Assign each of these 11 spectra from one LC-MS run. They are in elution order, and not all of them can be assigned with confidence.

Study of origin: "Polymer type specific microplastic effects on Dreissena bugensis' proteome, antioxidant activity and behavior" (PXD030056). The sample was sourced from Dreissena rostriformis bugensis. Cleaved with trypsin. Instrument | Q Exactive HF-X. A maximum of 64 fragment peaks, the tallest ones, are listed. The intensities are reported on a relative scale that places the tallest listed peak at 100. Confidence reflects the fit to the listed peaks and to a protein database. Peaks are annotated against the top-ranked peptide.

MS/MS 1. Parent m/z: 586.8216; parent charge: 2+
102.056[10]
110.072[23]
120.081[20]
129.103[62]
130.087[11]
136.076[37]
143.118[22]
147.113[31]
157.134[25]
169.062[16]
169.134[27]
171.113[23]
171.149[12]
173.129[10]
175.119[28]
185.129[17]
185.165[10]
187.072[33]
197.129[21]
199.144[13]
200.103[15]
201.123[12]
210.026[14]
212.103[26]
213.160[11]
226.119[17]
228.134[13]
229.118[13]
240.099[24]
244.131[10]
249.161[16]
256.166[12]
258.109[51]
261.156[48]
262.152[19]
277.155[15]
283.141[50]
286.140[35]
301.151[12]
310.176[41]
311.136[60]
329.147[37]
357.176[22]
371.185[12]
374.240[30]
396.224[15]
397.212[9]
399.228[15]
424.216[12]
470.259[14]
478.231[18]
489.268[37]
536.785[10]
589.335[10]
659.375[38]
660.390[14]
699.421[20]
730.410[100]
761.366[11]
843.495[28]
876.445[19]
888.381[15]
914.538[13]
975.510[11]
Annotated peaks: y1 147.113; y2 261.156; y3 374.240; y4 489.268; y6 659.375; y7 730.410; y8 843.495; y9 914.538; b2 187.072; b3 258.109; b4 329.147; y1-18 129.103; y1-17 130.087; y2-17 244.131; b2-18 169.062; b3-18 240.099; b4-18 311.136; b5-18 424.216; a1 102.056; a4 301.151; int GAA 200.103; int AAI 256.166; int AVD 286.140; int AAVD 357.176; int AVDL 399.228
Possible identities: {"EGAAIAAVDLNK via the M+1 peak": "99%"}
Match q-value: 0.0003; Measured neutral mass: 1171.629 Da (M+1 peak)

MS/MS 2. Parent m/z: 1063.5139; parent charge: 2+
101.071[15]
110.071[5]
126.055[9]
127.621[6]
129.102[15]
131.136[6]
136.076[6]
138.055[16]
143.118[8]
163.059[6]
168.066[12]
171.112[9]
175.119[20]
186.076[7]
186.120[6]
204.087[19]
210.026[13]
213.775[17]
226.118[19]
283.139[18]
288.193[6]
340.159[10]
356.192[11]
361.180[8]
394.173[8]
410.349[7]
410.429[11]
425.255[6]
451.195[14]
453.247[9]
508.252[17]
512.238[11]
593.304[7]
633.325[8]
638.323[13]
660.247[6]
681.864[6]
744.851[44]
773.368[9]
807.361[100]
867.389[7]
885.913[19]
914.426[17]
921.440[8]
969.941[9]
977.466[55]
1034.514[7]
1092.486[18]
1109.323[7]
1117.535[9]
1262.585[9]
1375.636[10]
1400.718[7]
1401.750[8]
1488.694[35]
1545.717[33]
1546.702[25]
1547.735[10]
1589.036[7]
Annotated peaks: y1 175.119; y3 361.180; y4 508.252; y7 807.361; y9 977.466; y10 1092.486; y12 1262.585; y13 1375.636; y14 1488.694; y14^2+ 744.851; y15 1545.717; y15^2+ 773.368; y17^2+ 885.913; y18^2+ 914.426; b2 171.112; b4 356.192; b5 453.247; b7 638.323; b10 921.440; b11 1034.514; y19-17^2+ 969.941; a2 143.118; int PQ 226.118; int QGP 283.139; int GPQG 340.159; Q immonium 101.071
Possible identities: {"GLQGPQGP[Oxidation]P[Oxidation]GLDGLP[Oxidation]GEFGER": "75%", "other": "25%"}
Measured neutral mass: 2125.013 Da

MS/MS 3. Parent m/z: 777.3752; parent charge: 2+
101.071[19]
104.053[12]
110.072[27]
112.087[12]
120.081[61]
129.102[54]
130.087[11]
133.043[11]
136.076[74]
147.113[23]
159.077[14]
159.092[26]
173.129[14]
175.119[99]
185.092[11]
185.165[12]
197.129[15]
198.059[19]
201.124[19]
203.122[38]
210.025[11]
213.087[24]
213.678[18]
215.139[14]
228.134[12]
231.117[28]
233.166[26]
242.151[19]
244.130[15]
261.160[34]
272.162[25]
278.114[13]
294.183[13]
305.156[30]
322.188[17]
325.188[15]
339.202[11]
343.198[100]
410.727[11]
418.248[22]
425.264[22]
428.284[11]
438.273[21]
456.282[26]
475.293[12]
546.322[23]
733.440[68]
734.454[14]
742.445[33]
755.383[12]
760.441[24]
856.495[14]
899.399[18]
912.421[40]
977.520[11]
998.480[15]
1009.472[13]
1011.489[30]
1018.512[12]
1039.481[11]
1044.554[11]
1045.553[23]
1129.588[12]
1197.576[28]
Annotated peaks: y1 147.113; y5 475.293; y6 546.322; y8 742.445; y9 856.495; y11 1044.554; b2 231.117; y1-18 129.102; y1-17 130.087; a2 203.122; M immonium 104.053; y11 M+1 1045.553
Possible identities: {"MVMM[Oxidation]GMNPVAGLASK via the M+1 peak": "80%", "MVM[Oxidation]MGMNPVAGLASK via the M+1 peak": "10%", "other": "10%"}
Measured neutral mass: 1552.736 Da (M+1 peak)

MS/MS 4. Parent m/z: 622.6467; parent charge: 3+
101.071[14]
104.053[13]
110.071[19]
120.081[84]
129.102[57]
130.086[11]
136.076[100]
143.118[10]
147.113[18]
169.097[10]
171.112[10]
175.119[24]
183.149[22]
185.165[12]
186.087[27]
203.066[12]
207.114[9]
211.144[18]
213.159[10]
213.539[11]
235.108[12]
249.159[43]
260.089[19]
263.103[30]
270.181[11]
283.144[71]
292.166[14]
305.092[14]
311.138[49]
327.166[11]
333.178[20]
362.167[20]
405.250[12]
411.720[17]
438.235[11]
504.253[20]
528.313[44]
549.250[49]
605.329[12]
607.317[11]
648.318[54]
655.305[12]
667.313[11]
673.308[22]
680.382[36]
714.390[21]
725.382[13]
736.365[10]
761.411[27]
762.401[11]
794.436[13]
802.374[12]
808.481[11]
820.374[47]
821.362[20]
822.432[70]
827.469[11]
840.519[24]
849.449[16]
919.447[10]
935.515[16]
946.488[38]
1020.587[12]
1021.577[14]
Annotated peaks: y1 147.113; y3 333.178; y5 549.250; y6 648.318; y7 761.411; y9 946.488; b6 673.308; b7 820.374; b8 919.447; y1-18 129.102; y1-17 130.086; b2-18^2+ 120.081; b6-18 655.305; b7-18 802.374; Q immonium 101.071
Possible identities: {"KQDVDSFVGQLVSEGEK via the M+1 peak": "99%"}
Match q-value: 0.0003; Measured neutral mass: 1864.918 Da (M+1 peak)

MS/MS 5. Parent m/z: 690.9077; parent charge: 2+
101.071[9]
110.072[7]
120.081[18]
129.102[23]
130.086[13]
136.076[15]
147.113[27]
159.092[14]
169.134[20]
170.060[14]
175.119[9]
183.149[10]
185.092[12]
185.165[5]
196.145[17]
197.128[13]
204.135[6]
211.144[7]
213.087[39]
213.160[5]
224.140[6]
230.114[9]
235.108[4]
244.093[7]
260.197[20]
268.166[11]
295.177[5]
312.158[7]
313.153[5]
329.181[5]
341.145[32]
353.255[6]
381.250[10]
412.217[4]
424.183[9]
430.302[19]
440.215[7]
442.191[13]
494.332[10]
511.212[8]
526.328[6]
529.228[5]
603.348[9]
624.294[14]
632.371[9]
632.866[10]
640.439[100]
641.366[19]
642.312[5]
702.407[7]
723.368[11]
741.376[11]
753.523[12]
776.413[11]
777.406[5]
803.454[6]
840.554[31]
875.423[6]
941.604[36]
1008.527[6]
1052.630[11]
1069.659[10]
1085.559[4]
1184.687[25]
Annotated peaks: nothing assigned
Possible identities: not identified
Measured neutral mass: 1379.801 Da

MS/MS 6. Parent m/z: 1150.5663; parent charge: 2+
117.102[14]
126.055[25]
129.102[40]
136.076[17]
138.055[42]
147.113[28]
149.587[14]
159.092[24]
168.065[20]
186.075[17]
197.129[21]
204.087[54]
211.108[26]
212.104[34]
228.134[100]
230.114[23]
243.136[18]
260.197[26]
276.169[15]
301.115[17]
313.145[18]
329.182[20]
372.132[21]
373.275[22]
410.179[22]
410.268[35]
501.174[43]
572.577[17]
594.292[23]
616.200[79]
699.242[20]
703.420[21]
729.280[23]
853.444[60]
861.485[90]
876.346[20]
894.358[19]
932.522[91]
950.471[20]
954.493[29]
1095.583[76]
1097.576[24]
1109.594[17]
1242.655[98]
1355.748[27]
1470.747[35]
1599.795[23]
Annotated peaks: y1 147.113; y2 260.197; y3 373.275; y6 703.420; y8 861.485; y9 932.522; y10 1095.583; y11 1242.655; y12 1355.748; y13 1470.747; y14 1599.795; b2 228.134; b3 329.182; y1-18 129.102; b2-17 211.108; int PN 212.104; int QT 230.114; int PNC[Carbamidomethyl] 372.132; int PNC[Carbamidomethyl]E 501.174; int PNC[Carbamidomethyl]ED 616.200; Y immonium 136.076
Possible identities: {"VQTPNC[Carbamidomethyl]EDIFYAGTGC[Carbamidomethyl]LLLK via the M+1 peak": "98%"}
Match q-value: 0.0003; Measured neutral mass: 2299.118 Da (M+1 peak)

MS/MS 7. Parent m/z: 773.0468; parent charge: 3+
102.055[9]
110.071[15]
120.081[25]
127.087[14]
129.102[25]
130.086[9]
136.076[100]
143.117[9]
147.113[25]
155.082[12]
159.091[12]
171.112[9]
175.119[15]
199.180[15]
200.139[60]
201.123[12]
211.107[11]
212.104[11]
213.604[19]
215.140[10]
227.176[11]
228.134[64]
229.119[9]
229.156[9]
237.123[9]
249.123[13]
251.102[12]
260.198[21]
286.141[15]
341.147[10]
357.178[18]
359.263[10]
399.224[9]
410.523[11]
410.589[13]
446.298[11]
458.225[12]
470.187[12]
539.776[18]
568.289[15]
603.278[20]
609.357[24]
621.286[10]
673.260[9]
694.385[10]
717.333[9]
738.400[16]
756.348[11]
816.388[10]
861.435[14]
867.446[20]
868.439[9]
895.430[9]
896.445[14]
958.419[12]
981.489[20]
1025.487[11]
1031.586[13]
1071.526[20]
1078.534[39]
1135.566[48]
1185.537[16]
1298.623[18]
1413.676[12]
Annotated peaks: nothing assigned
Possible identities: none found
Measured neutral mass: 2316.119 Da

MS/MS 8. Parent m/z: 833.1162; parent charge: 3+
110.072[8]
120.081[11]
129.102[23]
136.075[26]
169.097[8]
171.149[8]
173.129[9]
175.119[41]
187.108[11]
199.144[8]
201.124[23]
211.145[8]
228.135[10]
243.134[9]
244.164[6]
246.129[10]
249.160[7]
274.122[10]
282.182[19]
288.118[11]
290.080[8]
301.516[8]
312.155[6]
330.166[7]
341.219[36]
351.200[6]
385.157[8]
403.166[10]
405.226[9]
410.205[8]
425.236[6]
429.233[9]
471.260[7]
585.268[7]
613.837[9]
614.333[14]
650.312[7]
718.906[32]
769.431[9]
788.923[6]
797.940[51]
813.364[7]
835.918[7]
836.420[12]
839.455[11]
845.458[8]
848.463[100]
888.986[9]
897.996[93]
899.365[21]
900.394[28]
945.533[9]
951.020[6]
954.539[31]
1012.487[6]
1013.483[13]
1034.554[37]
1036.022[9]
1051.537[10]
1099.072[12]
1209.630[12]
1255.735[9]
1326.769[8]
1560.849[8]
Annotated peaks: y1 175.119; y10^2+ 613.837; y12^2+ 718.906; y13^2+ 769.431; y14^2+ 797.940; y15^2+ 848.463; y16^2+ 897.996; y17^2+ 954.539; y18^2+ 1034.554; y19^2+ 1099.072; b2 187.108; b4 429.233; y10-17 1209.630; y15-18^2+ 839.455; y16-18^2+ 888.986; y17-18^2+ 945.533; b2-18 169.097; b3-18 282.182; int SL-28 173.129; int SL 201.124; int PL 211.145; int LE 243.134; int C[Carbamidomethyl]I-28 246.129; int C[Carbamidomethyl]I 274.122; int EC[Carbamidomethyl] 290.080; int SLE-18 312.155; int SLE 330.166; int LEC[Carbamidomethyl]-18 385.157; int LEC[Carbamidomethyl] 403.166; y10^2+ M+1 614.333
Possible identities: {"VSLEC[Carbamidomethyl]IVTGTPLPVITWSRPDR via the M+1 peak": "99%"}
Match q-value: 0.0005; Measured neutral mass: 2496.327 Da (M+1 peak)

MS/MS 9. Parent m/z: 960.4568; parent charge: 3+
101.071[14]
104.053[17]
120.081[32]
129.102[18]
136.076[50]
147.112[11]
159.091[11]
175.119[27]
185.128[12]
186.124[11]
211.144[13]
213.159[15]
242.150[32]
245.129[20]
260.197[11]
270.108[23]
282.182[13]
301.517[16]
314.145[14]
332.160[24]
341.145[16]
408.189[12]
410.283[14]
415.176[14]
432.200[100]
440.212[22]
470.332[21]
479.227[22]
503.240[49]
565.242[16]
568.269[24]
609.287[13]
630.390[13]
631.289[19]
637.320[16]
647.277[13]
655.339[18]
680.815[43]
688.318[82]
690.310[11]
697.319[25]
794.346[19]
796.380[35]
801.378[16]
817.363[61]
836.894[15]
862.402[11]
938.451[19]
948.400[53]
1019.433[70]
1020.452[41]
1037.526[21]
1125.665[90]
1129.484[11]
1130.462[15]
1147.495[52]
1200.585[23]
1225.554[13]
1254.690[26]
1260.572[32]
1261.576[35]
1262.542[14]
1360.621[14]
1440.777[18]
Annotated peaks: y1 175.119; y3 432.200; y4 503.240; y5 631.289; y6 688.318; y7 817.363; y8 948.400; y9 1019.433; y10 1147.495; y11 1260.572; b3 242.150; b10 938.451; b11 1037.526; b12 1200.585; y3-17 415.176; y10-18 1129.484; y10-17 1130.462; y10-18^2+ 565.242; y23-17^2+ 1261.576; a2 101.071; int IP 211.144; int VL 213.159; int PGD 270.108; int PGDA 341.145; int PGDAV 440.212; int PGDAVQ 568.269; M immonium 104.053; Y immonium 136.076
Possible identities: {"AGIPGDAVQEVYM[Oxidation]GNVLQAMEGQAPC[Carbamidomethyl]R via the M+2 peak": "95%"}
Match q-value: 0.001; Measured neutral mass: 2878.349 Da (M+2 peak)

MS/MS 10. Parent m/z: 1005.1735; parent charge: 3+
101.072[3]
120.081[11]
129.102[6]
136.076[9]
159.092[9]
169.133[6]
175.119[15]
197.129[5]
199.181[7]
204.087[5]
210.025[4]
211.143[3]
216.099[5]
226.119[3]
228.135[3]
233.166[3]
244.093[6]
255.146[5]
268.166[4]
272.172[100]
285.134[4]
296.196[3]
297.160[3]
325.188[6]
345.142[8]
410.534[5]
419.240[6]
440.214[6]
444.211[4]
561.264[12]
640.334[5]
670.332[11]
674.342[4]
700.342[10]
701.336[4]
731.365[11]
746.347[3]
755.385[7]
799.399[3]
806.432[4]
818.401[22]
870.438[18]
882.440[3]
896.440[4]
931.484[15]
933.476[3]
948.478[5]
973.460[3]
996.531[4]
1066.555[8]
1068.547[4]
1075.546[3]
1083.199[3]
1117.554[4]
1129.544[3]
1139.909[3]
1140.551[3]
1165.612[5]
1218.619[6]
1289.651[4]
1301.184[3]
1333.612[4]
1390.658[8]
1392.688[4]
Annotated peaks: y1 175.119; y2 272.172; y5 561.264; y6 674.342; y7 731.365; y8 818.401; y9 931.484; y10 1117.554; y11 1218.619; y12 1333.612; y13 1390.658; b3 268.166; b8 870.438; b10 1066.555; b11 1165.612; y2-17 255.146; int PV-28 169.133; int PV 197.129; int LP 211.143; int TN 216.099; int VQ 228.135; int QD 244.093; int PVV 296.196; int PVQ 325.188; int TNE 345.142; int PVQD 440.214; int VTNE 444.211; int PVVTNE 640.334; Q immonium 101.072; W immonium 159.092
Possible identities: {"VAPVQDM[Oxidation]LPVVTNEIGDTWISGISSDPR via the M+1 peak": "98%"}
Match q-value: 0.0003; Measured neutral mass: 3012.499 Da (M+1 peak)

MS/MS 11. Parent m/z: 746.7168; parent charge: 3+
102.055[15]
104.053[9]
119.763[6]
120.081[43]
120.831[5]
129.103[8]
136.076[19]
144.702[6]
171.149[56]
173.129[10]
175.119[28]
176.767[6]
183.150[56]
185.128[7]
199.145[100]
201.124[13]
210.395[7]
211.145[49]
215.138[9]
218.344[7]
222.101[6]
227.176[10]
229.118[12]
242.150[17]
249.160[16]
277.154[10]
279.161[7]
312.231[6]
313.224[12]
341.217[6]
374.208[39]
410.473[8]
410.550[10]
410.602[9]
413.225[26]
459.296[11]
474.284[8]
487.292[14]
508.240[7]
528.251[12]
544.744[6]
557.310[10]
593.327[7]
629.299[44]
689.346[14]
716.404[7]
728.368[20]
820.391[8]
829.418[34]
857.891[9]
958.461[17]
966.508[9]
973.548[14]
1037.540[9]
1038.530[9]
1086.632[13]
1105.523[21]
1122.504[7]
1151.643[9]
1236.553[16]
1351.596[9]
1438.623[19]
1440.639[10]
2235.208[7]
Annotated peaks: y1 175.119; y3 413.225; y4 528.251; y5 629.299; y6 728.368; y7 829.418; y8 958.461; y9 1105.523; y12 1438.623; y14^2+ 857.891; b2 199.145; b3 312.231; a2 171.149; int TV-28 173.129; int IP-28 183.150; int LA 185.128; int TV 201.124; int IP 211.145; int IY-28 249.160; int IY 277.154; int PIY 374.208; int IPIY 487.292; E immonium 102.055; M immonium 104.053; F immonium 120.081; Y immonium 136.076
Possible identities: {"VVIPIYLADM[Oxidation]FETVTDTHR via the M+2 peak": "98%"}
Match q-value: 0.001; Measured neutral mass: 2237.129 Da (M+2 peak)